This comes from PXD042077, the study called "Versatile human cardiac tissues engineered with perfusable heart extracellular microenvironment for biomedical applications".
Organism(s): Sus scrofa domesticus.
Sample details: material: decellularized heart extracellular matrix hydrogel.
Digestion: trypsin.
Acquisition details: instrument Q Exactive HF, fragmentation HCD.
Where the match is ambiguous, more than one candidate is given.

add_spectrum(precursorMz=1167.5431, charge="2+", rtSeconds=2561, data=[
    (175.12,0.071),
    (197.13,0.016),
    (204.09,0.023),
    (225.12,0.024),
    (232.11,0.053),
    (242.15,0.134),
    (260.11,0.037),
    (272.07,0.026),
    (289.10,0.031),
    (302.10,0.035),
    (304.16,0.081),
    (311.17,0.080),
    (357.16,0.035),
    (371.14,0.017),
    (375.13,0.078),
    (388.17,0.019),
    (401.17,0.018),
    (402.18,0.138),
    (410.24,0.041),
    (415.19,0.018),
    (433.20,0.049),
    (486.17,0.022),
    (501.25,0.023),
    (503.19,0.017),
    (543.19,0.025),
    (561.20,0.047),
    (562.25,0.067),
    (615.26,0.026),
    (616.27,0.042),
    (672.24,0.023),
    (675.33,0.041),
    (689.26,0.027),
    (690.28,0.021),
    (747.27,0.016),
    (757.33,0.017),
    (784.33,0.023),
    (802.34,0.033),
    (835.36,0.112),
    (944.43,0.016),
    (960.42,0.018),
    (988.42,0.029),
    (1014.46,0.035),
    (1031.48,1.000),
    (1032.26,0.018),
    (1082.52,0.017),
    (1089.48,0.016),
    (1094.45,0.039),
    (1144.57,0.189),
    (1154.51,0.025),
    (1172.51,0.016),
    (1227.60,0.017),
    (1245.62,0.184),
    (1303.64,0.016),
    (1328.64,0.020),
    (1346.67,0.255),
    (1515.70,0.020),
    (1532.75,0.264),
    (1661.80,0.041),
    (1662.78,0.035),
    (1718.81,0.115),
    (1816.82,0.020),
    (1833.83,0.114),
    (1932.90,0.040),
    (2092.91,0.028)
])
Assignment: IQC(+57.02)VDGEWTTLPVC(+57.02)IEEER
How sure: near certain, 99%
Modified residues: carbamidomethylation on C3 and carbamidomethylation on C14; Precursor error: +2.1 ppm; Explained intensity: 85%; Bonds covered: 16 of 18; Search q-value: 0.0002
Peaks accounted for: y8 at 1031.48 | y12 at 1532.75 | y11 at 1346.67 | y9 at 1144.57 | y10 at 1245.62 | b3 at 402.18 | b2 at 242.15 | y14 at 1718.81 | y15 at 1833.83 | y6 at 835.36 | y2 at 304.16 | int(C(+57.02)VD) at 375.13 | y1 at 175.12 | y4 at 562.25 | int(C(+57.02)V-28) at 232.11 | y3 at 433.20 | b5 at 616.27 | y5 at 675.33 | y13 at 1661.80 | y16 at 1932.90 | int(C(+57.02)V) at 260.11 | y8-17 at 1014.46 | int(DGE) at 302.10 | int(PVC(+57.02)) at 357.16 | b7 at 802.34 | int(QC(+57.02)) at 289.10 | b8 at 988.42 | b2-17 at 225.12 | b4 at 501.25 | b7-18 at 784.33 | y11-18 at 1328.64 | y15-17 at 1816.82 | int(QC(+57.02)V) at 388.17 | y3-18 at 415.19 | int(VDGE) at 401.17 | y10-18 at 1227.60 | int(QC(+57.02)VD) at 503.19 | b10-18 at 1172.51 | b9 at 1089.48 | int(PV) at 197.13